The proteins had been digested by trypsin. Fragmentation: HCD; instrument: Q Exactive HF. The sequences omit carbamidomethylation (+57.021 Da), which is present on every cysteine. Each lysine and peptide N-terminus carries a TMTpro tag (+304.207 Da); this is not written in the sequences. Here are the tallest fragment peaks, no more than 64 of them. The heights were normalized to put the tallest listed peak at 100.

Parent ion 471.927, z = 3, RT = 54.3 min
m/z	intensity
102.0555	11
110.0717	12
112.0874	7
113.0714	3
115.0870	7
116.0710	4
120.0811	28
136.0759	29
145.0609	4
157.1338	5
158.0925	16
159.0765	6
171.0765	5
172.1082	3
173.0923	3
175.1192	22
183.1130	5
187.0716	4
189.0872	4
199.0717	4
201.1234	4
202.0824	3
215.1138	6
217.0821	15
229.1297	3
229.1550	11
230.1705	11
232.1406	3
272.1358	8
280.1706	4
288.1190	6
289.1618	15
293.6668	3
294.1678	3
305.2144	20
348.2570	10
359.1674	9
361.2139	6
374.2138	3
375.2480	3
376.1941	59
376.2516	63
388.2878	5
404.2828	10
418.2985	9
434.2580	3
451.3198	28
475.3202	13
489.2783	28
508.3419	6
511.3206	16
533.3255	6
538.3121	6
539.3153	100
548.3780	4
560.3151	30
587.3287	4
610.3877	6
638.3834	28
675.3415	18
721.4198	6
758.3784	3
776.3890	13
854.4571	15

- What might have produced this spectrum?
  1) AYVTDALSGGR (99%)

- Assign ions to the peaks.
  * 539.3153 = b2
* 376.2516 = b1
* 376.1941 = y4
* 560.3151 = y6
* 136.0759 = Imm-Y
* 638.3834 = b3
* 489.2783 = y5
* 175.1192 = y1
* 305.2144 = whole tag
* 675.3415 = y7
* 158.0925 = y1-NH3
* 511.3206 = a2
* 217.0821 = int TD
* 854.4571 = b5
* 289.1618 = y3
* 776.3890 = y8
* 348.2570 = a1
* 359.1674 = y4-NH3
* 272.1358 = y3-NH3
* 112.0874 = Imm-R-NH3
* 288.1190 = int TDA
* 215.1138 = y2-NH3
* 610.3877 = a3
* 721.4198 = b4-H2O
* 159.0765 = int DA-CO
* 183.1130 = int VT-H2O
* 201.1234 = int VT
* 189.0872 = int TD-CO
* 199.0717 = int TD-H2O
* 145.0609 = int SG
* 187.0716 = int DA
* 202.0824 = int SGG
* 758.3784 = y8-H2O
* 232.1406 = y2

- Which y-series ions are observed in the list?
  y1, y2, y3, y4, y5, y6, y7 and y8.